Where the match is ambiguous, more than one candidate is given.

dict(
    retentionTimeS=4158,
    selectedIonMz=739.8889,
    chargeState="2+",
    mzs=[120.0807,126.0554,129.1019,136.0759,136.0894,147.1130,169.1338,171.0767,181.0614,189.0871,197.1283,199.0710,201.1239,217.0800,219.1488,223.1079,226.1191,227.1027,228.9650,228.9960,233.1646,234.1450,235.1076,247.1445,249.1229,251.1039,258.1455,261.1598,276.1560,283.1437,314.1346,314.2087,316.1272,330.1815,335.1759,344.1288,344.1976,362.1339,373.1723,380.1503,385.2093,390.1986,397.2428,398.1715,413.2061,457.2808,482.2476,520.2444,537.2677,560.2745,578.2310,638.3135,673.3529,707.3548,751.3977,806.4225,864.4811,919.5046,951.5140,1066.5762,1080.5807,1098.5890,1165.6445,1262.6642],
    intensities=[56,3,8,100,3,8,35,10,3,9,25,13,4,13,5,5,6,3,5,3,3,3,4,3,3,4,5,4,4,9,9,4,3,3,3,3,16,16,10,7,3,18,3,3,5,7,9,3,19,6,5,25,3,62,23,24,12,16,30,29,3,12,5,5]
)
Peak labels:
707.3548  y6
120.0807  Imm-F
1066.5762  y9
806.4225  y7
344.1976  int PVF
919.5046  y8
217.0800  b2
199.0710  b2-H2O
482.2476  y4
189.0871  a2
314.1346  b3
147.1130  y1
129.1019  y1-H2O
457.2808  int PVFI
560.2745  b5
1165.6445  y10
413.2061  b4
673.3529  b6
385.2093  a4
335.1759  y3
First choice: TDPVFIVPQFGMK, probability 99%
Chemical formula: C70H107N15O18S; Calculated monoisotopic mass: 1477.7639 Da; Intensity explained: 40%; Measured neutral mass: 1477.763 Da; Residues whose order the peaks leave open: T1-D2, P8-Q9, G11-M12

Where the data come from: Recorded for this sample: organism: Metallosphaera javensis; material: whole cells; treatment: none (host monoculture). The digestion used trypsin. Spectra were acquired by HCD fragmentation; the instrument was Orbitrap Exploris 480.